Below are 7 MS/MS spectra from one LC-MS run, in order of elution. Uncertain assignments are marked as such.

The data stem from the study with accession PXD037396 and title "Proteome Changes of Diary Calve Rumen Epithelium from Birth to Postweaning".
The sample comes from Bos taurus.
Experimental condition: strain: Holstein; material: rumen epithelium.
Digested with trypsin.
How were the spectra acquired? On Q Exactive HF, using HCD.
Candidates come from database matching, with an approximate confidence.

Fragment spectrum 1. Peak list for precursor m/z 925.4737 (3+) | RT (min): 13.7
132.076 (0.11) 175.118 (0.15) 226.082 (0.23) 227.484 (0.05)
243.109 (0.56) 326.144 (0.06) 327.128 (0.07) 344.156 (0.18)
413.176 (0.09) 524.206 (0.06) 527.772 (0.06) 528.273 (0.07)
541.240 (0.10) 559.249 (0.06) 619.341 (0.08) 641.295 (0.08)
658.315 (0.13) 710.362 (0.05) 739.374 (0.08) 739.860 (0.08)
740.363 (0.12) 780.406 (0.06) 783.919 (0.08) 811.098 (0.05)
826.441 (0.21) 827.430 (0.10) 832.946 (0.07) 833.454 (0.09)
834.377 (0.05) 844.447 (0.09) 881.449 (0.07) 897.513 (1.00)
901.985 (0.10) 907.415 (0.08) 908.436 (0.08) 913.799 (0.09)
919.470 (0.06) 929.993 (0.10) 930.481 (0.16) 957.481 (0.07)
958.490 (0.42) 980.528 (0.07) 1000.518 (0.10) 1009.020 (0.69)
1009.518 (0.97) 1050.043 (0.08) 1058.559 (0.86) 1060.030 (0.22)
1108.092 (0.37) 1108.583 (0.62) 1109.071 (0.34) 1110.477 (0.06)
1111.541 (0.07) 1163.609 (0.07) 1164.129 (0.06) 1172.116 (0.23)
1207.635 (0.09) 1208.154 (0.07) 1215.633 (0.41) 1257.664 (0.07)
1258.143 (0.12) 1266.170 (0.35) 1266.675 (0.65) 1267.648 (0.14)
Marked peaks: y1 = 175.118, b2-NH3 = 226.082, b2 = 243.109, b3-H2O = 326.144, b3-NH3 = 327.128, b3 = 344.156, b4-H2O = 413.176, b5-H2O = 541.240, b5 = 559.249, y10++ = 619.341, b6-NH3 = 641.295, b6 = 658.315, b7-H2O = 739.374, b7-NH3 = 740.363, y14++ = 832.946, y14++ isotope = 833.454, parent-NH3+++ = 919.470, y16++ = 929.993, y17++ = 958.490, y8 = 980.528, y18++ = 1009.020, y18++ isotope = 1009.518, y19-NH3++ = 1050.043, y19++ = 1058.559, y20++ = 1108.092, y21-NH3++ = 1163.609, y21++ = 1172.116, y22++ = 1215.633, y23++ = 1266.170, y23++ isotope = 1266.675
Best candidate: NQTSQVVTGGHVQAETRPQTQTHIR with an M+1 precursor - 99%
Modified residues: none
Monoisotopic mass: 2772.4016 Da
Bonds covered: 12 of 24

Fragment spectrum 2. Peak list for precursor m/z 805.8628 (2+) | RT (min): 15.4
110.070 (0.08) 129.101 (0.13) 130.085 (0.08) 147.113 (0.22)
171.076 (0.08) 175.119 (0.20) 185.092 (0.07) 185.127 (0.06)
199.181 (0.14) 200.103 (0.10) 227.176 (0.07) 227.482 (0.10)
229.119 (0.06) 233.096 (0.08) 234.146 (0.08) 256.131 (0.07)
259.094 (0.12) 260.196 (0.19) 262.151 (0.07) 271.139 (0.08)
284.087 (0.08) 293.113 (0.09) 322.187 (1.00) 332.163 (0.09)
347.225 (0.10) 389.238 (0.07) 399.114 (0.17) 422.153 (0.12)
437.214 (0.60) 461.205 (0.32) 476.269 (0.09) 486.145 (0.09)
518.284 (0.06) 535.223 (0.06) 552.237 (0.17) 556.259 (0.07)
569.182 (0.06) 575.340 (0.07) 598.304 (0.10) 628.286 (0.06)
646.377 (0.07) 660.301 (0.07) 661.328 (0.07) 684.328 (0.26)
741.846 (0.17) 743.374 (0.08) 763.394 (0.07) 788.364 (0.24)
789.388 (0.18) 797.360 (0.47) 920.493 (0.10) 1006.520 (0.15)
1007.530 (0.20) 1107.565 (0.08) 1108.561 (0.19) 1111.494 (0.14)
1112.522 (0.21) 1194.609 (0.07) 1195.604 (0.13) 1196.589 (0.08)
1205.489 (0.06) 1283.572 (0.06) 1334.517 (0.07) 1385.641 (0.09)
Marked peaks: y1-H2O = 129.101, y1-NH3 = 130.085, y1 = 147.113, y2 = 260.196, b3-H2O = 284.087, y3 = 389.238, b4-H2O = 399.114, b5-H2O = 486.145, y4 = 518.284, y5 = 646.377, y6-NH3 = 789.388, parent-NH3++ = 797.360, y8 = 1006.520, y9 = 1107.565, y10 = 1194.609, b12-NH3 = 1334.517
Best candidate: EN[+0.9840]GDSTSLC[+57.0215]KEELK - 80%; else something else - 20%

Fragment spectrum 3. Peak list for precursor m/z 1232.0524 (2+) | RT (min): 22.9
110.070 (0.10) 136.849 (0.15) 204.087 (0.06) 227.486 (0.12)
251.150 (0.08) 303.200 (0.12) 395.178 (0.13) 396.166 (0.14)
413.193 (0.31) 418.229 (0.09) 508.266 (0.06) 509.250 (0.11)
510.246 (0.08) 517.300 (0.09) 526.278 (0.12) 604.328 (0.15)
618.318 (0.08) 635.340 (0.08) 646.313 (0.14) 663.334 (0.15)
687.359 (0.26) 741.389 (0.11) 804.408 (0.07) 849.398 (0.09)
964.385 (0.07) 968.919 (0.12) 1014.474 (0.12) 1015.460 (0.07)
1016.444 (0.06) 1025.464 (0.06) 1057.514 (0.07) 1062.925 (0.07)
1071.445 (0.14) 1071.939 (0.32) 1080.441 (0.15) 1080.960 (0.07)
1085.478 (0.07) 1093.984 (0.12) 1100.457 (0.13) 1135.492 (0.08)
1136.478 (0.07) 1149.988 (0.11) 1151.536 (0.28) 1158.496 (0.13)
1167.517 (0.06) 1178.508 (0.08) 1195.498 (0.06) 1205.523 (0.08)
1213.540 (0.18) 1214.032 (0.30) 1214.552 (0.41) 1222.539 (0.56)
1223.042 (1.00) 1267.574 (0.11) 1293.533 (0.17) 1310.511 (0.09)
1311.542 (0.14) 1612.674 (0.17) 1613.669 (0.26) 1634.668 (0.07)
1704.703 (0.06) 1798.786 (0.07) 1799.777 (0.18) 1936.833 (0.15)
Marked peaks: immonium H = 110.070, y3 = 303.200, b3-H2O = 395.178, b3-NH3 = 396.166, b3 = 413.193, y4 = 418.229, b4-H2O = 508.266, b4-NH3 = 509.250, y5 = 517.300, b4 = 526.278, y6 = 604.328, a5 = 635.340, b5-NH3 = 646.313, b5 = 663.334, y7 = 741.389, b17-NH3++ = 964.385, y10 = 1014.474, y19-NH3++ = 1016.444, b19-NH3++ = 1071.445, b19-NH3++ isotope = 1071.939, y11 = 1151.536, y21-NH3++ = 1158.496, b10-NH3 = 1178.508, parent-NH3++ = 1222.539, parent-NH3++ isotope = 1223.042, b11-NH3 = 1293.533, y16 = 1612.674, y16 isotope = 1613.669, y17 = 1798.786, y17 isotope = 1799.777
Best candidate: QFHLHWGSSDDHGSEHSVDGVK with an M+2 precursor - 99%
Modified residues: none
Monoisotopic mass: 2460.0843 Da
Bonds covered: 11 of 21

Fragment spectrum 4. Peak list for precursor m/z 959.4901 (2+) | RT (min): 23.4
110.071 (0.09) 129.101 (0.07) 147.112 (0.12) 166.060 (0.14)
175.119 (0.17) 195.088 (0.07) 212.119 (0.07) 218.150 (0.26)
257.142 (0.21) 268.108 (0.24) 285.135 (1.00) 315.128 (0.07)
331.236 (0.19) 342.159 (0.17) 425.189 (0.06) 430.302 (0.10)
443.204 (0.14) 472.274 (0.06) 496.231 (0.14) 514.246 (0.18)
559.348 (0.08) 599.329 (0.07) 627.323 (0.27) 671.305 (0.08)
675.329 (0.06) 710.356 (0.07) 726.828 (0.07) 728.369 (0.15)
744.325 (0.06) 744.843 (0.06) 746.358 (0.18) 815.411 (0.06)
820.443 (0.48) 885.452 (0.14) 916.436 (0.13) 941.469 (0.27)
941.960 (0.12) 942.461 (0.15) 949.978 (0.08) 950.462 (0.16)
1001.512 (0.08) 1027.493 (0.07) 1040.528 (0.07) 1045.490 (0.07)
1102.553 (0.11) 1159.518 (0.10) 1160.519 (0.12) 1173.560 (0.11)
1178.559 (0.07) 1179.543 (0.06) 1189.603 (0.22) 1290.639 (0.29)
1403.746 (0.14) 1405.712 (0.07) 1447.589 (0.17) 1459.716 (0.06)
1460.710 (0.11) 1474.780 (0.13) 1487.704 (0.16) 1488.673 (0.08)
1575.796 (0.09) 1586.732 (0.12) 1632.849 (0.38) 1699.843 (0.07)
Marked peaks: immonium H = 110.071, y1-H2O = 129.101, y1 = 147.112, int HG = 195.088, y2 = 218.150, a2 = 257.142, b2 = 285.135, int EQG = 315.128, y3 = 331.236, b3 = 342.159, b4-H2O = 425.189, y4 = 430.302, b4 = 443.204, b5-H2O = 496.231, b5 = 514.246, y5 = 559.348, a6 = 599.329, b6 = 627.323, b13-NH3++ = 671.305, b7-H2O = 710.356, b7 = 728.369, b8 = 815.411, y17++ = 885.452, b9 = 916.436, parent-H2O++ = 949.978, parent-NH3++ = 950.462, y9 = 1001.512, b10-H2O = 1027.493, b10 = 1045.490, y10 = 1102.553, b11 = 1173.560, y11 = 1189.603, y12 = 1290.639, y13 = 1403.746, y14 = 1474.780, b14 = 1487.704, y15 = 1575.796, b15 = 1586.732, y16 = 1632.849, b16 = 1699.843
Best candidate: FHGTALTSTEQGQEVIAK with an M+1 precursor - 99%
Modified residues: none
Monoisotopic mass: 1915.9640 Da
Bonds covered: 16 of 17

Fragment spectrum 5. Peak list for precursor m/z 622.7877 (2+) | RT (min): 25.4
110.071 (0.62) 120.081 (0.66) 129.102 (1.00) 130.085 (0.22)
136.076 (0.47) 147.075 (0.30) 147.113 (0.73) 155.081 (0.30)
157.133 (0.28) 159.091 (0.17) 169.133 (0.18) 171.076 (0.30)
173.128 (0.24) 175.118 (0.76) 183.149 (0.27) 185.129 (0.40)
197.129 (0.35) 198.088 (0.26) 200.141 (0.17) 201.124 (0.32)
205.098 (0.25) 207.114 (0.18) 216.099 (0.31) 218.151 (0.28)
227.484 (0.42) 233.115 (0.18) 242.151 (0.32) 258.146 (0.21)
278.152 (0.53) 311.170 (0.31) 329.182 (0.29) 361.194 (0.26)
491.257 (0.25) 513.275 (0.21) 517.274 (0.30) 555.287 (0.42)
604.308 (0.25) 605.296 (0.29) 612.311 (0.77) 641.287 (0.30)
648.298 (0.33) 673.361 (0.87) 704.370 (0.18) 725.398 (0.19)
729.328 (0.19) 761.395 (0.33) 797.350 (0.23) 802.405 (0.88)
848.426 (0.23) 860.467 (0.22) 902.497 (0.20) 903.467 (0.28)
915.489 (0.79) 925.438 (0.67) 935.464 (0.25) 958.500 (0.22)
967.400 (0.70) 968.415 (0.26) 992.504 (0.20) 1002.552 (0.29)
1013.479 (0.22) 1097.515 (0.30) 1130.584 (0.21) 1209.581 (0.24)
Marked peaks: immonium F = 120.081, y1-H2O = 129.102, y1-NH3 = 130.085, y1 = 147.113, b2 = 205.098, y2 = 278.152, y6 = 729.328, y8 = 925.438, b9 = 967.400
Best candidate: FGDPVVQSDMK + a sodium ion in place of a proton (+21.982 Da) (site open) - 90%

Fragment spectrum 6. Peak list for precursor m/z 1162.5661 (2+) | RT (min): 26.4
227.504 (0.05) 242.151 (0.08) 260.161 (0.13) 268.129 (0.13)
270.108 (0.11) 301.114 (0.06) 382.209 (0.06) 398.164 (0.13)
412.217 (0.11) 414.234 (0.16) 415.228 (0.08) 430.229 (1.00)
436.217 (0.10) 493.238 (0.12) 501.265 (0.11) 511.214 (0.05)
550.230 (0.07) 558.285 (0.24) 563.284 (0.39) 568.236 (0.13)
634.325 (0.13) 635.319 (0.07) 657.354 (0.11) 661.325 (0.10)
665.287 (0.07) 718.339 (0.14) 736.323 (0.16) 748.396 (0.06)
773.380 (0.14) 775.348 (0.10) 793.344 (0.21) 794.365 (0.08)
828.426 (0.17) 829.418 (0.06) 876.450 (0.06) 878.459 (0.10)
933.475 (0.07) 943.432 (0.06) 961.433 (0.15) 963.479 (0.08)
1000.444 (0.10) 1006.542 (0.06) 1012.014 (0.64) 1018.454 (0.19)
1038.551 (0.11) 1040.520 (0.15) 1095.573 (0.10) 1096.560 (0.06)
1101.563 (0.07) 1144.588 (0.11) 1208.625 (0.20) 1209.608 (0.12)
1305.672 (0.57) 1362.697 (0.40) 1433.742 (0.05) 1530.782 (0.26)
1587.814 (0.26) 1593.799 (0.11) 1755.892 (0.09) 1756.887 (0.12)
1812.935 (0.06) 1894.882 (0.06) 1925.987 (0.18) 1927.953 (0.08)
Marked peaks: b3 = 268.129, y4-H2O = 414.234, b6 = 493.238, y7 = 657.354, b9 = 736.323, b10 = 793.344, y9 = 828.426, b12-H2O = 1000.444, b12 = 1018.454
Best candidate: [+26.0157]-GPSGAPGADGPQGPPGGIGNPGAVGEK - 40%; else something else - 60%

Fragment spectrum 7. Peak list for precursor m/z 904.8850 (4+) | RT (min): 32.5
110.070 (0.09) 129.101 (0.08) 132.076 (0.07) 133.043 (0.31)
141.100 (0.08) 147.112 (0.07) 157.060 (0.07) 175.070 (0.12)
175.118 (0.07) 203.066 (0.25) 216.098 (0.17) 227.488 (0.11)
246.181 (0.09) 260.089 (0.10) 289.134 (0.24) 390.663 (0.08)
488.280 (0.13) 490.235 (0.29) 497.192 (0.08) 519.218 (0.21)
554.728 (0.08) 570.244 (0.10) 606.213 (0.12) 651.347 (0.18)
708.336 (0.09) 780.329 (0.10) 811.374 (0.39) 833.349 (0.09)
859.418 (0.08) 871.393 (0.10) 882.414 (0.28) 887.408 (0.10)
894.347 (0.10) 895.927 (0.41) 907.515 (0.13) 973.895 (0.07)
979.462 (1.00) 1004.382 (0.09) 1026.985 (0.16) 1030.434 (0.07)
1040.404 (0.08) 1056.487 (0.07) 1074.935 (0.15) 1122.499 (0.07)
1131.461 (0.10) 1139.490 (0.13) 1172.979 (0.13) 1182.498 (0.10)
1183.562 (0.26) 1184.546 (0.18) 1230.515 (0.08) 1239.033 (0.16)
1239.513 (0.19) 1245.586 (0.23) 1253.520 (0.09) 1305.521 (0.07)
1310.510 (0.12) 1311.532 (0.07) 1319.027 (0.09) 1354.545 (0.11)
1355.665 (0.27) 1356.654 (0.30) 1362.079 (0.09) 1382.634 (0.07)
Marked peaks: immonium H = 110.070, y1-H2O = 129.101, immonium C(cam) = 133.043, y1 = 147.112, a2 = 175.070, b2 = 203.066, int TN = 216.098, y2 = 246.181, b3 = 260.089, int C[+57.0215]K = 289.134, y4 = 488.280, y8++ = 490.235, y9++ = 570.244, b6 = 606.213, y5 = 651.347, y6 = 811.374, y7 = 882.414, b8 = 894.347, y8 = 979.462, b20++ = 1074.935, b21++ = 1131.461, y9 = 1139.490, b22-H2O++ = 1172.979, b23-NH3++ = 1230.515, b23++ = 1239.033, y10 = 1253.520, b12 = 1310.510, b24++ = 1319.027
Best candidate: SDGSC[+57.0215]VC[+57.0215]KPGFDGLNC[+57.0215]DHAALTNC[+57.0215]PAC[+57.0215]YNQVK with an M+1 precursor - 85%; else SDGSC[+57.0215]VC[+57.0215]KPGFDGLN[+0.9840]C[+57.0215]DHAALTNC[+57.0215]PAC[+57.0215]YNQVK - 5%
Either deamidation, or the instrument picked a heavier isotope.
Modified residues: carbamidomethylation on C5, carbamidomethylation on C7, carbamidomethylation on C16, carbamidomethylation on C24 and carbamidomethylation on C27
Monoisotopic mass: 3614.5105 Da
Bonds covered: 16 of 31